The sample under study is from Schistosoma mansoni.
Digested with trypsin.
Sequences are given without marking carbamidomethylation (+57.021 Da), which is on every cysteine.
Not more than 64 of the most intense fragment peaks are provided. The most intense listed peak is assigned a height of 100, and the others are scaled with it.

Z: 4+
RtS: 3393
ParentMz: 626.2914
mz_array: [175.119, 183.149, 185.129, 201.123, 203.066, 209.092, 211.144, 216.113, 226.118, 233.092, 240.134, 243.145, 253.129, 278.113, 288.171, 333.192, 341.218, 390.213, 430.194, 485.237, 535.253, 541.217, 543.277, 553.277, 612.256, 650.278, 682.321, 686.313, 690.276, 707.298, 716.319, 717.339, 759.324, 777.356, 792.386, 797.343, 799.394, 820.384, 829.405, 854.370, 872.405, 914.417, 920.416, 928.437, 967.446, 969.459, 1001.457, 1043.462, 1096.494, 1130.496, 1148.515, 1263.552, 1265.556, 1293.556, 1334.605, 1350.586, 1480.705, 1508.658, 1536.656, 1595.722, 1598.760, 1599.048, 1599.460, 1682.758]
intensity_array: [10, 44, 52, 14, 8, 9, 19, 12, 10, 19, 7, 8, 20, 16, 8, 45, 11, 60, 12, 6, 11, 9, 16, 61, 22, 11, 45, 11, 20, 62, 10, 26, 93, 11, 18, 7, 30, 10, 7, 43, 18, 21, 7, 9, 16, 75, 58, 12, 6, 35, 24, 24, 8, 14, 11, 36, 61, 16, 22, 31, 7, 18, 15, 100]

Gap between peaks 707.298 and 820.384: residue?
Delta = 113.086; match: leucine or isoleucine (L/I) (residue mass 113.084).

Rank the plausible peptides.
YNKEDGLSDLDRELGDEYGWK
Assignment confidence: 99%
Lower-ranked matches: nothing close

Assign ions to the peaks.
333.192 → y2 +WK
390.213 → y3 +G
553.277 → y4 +Y
682.321 → y5 +E
797.343 → y6 +D
854.370 → y7 +G
967.446 → y8 +L
1096.494 → y9 +E
1480.705 → y12 +LDR
1595.722 → y13 +D
1682.758 → y14 +S
278.113 → b2 +YN
535.253 → b4 +KE
650.278 → b5 +D
707.298 → b6 +G
820.384 → b7 +L
1350.586 → y11-17
690.276 → b6-17
792.386 → a7
201.123 → internal LS
203.066 → internal SD
243.145 → internal NK
430.194 → internal KEDG

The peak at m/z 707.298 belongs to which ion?
Peak m/z 707.298 -> b6: the first 6 residues (YNKEDG), charge 1+.

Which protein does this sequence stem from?
Transmembrane 9 superfamily member (A0A5K4F5T6), residues 244 to 264 (shared; other genes: 1).

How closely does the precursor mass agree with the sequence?
Calculated m/z 626.2909 implies an error of +0.7 ppm.